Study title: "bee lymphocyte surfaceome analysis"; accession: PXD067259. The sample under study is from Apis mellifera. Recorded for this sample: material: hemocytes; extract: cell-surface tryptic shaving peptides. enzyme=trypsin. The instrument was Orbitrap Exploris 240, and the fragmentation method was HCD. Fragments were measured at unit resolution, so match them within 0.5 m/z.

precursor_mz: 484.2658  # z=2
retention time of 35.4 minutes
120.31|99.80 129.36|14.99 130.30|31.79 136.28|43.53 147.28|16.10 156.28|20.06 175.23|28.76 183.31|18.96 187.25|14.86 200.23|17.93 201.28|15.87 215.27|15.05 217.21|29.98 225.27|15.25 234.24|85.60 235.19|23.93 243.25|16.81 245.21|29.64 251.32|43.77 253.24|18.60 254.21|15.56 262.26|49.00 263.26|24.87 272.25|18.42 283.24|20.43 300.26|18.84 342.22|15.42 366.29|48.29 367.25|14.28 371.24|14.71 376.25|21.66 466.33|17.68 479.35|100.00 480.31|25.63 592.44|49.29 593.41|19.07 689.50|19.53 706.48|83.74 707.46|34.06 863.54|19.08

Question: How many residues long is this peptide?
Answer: 8 amino acid residues.

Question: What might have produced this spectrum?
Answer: NFIAFLDK
P(correct): 0.95

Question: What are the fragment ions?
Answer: imm. F = 120.31, y1 = 147.28, a2 = 234.24, b2-NH3 or y2-NH3 = 245.21, y2 = 262.26, y5 or b5 = 593.41, b6-NH3 or y6-NH3 = 689.50, y6 = 706.48, y6 13C = 707.46

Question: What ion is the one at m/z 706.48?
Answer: That's y6 at m/z 706.48, in other words the last 6 residues (IAFLDK), charge 1+.

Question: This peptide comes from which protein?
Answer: Exocyst complex component 1 (LOC413524, A0A7M7RAS2), residues 562 to 569.